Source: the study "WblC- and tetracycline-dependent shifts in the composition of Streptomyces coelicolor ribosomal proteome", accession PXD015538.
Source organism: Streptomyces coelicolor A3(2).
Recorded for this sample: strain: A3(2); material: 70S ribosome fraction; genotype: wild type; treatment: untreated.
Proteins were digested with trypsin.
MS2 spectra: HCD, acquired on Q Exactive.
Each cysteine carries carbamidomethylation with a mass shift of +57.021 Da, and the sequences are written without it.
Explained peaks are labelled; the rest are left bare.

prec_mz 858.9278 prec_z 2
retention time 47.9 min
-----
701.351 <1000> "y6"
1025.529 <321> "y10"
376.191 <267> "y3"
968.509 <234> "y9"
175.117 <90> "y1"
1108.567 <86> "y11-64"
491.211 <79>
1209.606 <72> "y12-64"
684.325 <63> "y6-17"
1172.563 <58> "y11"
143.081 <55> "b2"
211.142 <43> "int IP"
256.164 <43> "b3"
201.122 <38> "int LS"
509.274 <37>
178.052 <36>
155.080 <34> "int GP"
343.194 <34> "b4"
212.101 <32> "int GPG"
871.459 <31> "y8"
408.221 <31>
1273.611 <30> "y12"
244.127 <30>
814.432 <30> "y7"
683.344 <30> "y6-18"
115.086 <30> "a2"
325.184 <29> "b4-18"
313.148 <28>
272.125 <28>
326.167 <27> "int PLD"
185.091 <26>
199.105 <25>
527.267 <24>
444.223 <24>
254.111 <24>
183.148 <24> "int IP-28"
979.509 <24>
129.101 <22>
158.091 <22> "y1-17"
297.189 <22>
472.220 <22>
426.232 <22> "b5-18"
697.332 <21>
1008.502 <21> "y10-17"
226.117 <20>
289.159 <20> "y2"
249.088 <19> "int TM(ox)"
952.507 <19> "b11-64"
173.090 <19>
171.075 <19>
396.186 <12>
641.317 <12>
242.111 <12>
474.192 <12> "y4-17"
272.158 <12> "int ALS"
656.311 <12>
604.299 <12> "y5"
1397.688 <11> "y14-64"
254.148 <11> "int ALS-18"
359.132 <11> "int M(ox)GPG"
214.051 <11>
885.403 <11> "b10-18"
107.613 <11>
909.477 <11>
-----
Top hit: AALSTTM(ox)GPGIPLDSNR
Certainty: almost certain
Modified residues: oxidation on M7; Mass error: -5.9 ppm; Protein: Large ribosomal subunit protein uL1 (rplA, P48950); Neutral mass: 1715.841 Da